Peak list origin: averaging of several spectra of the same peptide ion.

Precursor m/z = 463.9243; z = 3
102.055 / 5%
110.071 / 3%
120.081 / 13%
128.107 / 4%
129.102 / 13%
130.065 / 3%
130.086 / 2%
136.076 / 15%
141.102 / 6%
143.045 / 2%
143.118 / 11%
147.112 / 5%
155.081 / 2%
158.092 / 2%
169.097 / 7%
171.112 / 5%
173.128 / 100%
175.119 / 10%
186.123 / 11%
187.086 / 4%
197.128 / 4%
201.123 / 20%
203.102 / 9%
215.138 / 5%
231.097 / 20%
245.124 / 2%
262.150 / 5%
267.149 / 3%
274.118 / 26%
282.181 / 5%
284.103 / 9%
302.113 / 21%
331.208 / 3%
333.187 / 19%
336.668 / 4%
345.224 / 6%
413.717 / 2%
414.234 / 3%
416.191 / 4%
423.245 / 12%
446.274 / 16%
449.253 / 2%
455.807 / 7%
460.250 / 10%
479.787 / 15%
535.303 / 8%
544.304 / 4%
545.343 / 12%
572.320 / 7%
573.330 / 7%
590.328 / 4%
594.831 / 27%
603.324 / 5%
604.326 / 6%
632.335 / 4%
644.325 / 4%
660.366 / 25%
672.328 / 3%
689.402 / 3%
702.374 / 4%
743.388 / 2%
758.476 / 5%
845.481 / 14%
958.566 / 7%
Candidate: SLTEIK[Carboxymethyl]DVLASR
Confidence in the match: near certain, 99%
Mods: carboxymethylation on K6; Formula: C59H104N16O22; Matched intensity: 36%; Protein match: DNA-directed RNA polymerase subunit alpha (rpoA, P0A7Z4); Location: 299-310
Fragment ions:
102.055 / 5% <immonium E>
110.071 / 3% <n/a>
120.081 / 13% <n/a>
128.107 / 4% <n/a>
129.102 / 13% <n/a>
130.065 / 3% <n/a>
130.086 / 2% <n/a>
136.076 / 15% <n/a>
141.102 / 6% <n/a>
143.045 / 2% <n/a>
143.118 / 11% <n/a>
147.112 / 5% <n/a>
155.081 / 2% <n/a>
158.092 / 2% <y1-NH3>
169.097 / 7% <n/a>
171.112 / 5% <n/a>
173.128 / 100% <a2>
175.119 / 10% <y1>
186.123 / 11% <n/a>
187.086 / 4% <n/a>
197.128 / 4% <n/a>
201.123 / 20% <b2>
203.102 / 9% <n/a>
215.138 / 5% <n/a>
231.097 / 20% <n/a>
245.124 / 2% <y2-NH3>
262.150 / 5% <y2>
267.149 / 3% <n/a>
274.118 / 26% <n/a>
282.181 / 5% <n/a>
284.103 / 9% <n/a>
302.113 / 21% <n/a>
331.208 / 3% <n/a>
333.187 / 19% <y3>
336.668 / 4% <n/a>
345.224 / 6% <n/a>
413.717 / 2% <n/a>
414.234 / 3% <n/a>
416.191 / 4% <n/a>
423.245 / 12% <n/a>
446.274 / 16% <y4>
449.253 / 2% <n/a>
455.807 / 7% <n/a>
460.250 / 10% <n/a>
479.787 / 15% <n/a>
535.303 / 8% <n/a>
544.304 / 4% <n/a>
545.343 / 12% <y5>
572.320 / 7% <n/a>
573.330 / 7% <n/a>
590.328 / 4% <n/a>
594.831 / 27% <n/a>
603.324 / 5% <n/a>
604.326 / 6% <n/a>
632.335 / 4% <n/a>
644.325 / 4% <n/a>
660.366 / 25% <y6>
672.328 / 3% <n/a>
689.402 / 3% <n/a>
702.374 / 4% <n/a>
743.388 / 2% <n/a>
758.476 / 5% <n/a>
845.481 / 14% <n/a>
958.566 / 7% <n/a>

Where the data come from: Sampled organism(s): Escherichia coli. Note that fragmentation was by HCD.